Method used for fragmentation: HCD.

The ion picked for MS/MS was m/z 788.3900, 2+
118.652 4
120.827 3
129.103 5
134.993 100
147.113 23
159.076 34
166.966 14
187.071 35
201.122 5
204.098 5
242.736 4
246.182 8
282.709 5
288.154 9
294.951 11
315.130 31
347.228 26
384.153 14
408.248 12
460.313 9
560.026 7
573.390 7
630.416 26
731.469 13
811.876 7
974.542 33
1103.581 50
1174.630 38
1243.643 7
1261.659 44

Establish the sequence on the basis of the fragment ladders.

The precursor's neutral mass is 1574.765 Da, given m/z 788.3900 and charge 2+.

Stepping through the y ions from the C-terminus, beginning from water plus a proton (19.018):
y1 147.113: +128.095 = K
y2 246.182: +99.069 = V
y3 347.228: +101.046 = T
y4 460.313: +113.085 = L/I
y5 573.390: +113.077 = L/I
y6 630.416: +57.026 = G
y7 731.469: +101.053 = T
y9 974.542: +243.073 = a gap that fits D + Q, or E + N (order open)
y10 1103.581: +129.039 = E
y11 1174.630: +71.049 = A
y12 1261.659: +87.029 = S
From: last y ion; to: whole peptide (MH+); difference: 314.11 = a stretch of undetermined residues

b series from the N-terminal end, starting value H+ (1.007):
b(n) 187.071: +186.064 = a gap that fits W, or A + D, or E + G (order open)
b(n) 315.130: +128.059 = Q

So far the sequence reads [gap 186.064]QSAE[gap 243.073]TGLLTVK, with masses in place of the unread parts. I and L are not distinguished.

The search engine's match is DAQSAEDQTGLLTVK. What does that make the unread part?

186.064 = DA (calculated 186.064)
243.073 = DQ (calculated 243.086)
Peptide mass: 1574.779 Da (calculated).

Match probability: 90%
Fragment ions: 129.103 [y_1-H2O], 147.113 [y_1], 159.076 [a_2], 187.071 [b_2], 201.122 [internal TV], 246.182 [y_2], 315.130 [b_3], 347.228 [y_3], 384.153 [b_4-H2O], 460.313 [y_4], 573.390 [y_5], 630.416 [y_6], 731.469 [y_7], 974.542 [y_9], 1103.581 [y_10], 1174.630 [y_11], 1243.643 [y_12-H2O], 1261.659 [y_12]